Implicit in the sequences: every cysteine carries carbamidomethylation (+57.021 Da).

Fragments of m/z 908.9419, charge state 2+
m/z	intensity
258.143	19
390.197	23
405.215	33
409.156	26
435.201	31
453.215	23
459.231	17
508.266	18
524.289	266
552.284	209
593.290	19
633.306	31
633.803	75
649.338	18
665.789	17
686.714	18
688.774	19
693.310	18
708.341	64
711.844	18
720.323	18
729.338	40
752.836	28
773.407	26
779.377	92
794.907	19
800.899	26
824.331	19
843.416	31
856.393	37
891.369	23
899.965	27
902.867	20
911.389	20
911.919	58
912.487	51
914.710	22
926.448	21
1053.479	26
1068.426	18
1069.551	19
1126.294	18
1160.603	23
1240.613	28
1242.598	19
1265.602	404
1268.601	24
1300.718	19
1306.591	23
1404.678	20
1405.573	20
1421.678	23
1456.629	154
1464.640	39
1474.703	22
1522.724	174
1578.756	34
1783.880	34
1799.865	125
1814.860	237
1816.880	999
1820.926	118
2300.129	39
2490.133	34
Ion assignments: 708.341 (y6), 779.377 (y7), 926.448 (y8), 1265.602 (y11), 633.306 (y11++), 1421.678 (y13), 1522.724 (y14), 453.215 (b4), 552.284 (b5), 649.338 (b6), 1404.678 (y13-NH3), 435.201 (b4-H2O), 524.289 (a5), 1816.880 (prec), 405.215 (internal FTGV)
Top candidate: FFTGVPNQFAGLM(ox)DTR - 99%
Modifications: oxidation on M13
Formula: C82H121N21O24S
Monoisotopic mass: 1815.8614 Da
Intensity explained: 57%

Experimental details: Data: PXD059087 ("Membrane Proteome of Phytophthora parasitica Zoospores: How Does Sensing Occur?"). Sample organism: Phytophthora nicotianae. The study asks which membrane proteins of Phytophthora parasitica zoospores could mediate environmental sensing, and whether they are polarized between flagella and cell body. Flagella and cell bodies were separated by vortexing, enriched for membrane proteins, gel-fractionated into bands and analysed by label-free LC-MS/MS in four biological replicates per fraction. Sample conditions: material: zoospore flagella membrane fraction; time: zoospore stage; medium: V8 liquid medium, then 2% water agar for 7 days, zoospores released in water; extract: membrane-enriched (Mem-PER), SDS-PAGE gel band in-gel tryptic digest. Peptides were generated by digestion with trypsin. Tandem mass spectra were obtained on timsTOF Pro.